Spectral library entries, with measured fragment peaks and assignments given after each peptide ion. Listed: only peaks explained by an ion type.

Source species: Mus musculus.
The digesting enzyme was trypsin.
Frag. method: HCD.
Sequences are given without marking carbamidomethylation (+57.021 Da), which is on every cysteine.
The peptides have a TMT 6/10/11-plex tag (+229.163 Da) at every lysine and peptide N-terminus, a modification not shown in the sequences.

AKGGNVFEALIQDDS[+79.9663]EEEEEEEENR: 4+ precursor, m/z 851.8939
BEGIN PEAKS
101.072, 0.15 "immonium Q";
102.056, 0.22 "immonium E";
120.081, 0.28 "immonium F";
175.119, 0.14 "y1";
230.171, 0.31 "whole tag";
241.083, 0.10 "internal EE-H2O";
259.093, 0.10 "internal EE";
289.163, 0.17 "y2";
418.204, 0.05 "y3";
443.781, 0.23 "b5²⁺";
493.316, 0.27 "b6²⁺";
547.248, 0.12 "y4";
566.850, 0.40 "b7²⁺";
631.370, 0.93 "b8²⁺";
666.889, 1.00 "b9²⁺";
676.290, 0.09 "y5";
723.431, 0.32 "b10²⁺";
805.333, 0.12 "y6";
934.374, 0.11 "y7";
1063.416, 0.11 "y8";
1620.574, 0.05 "y13-H3PO4"
END PEAKS
Reliability: secure, 99%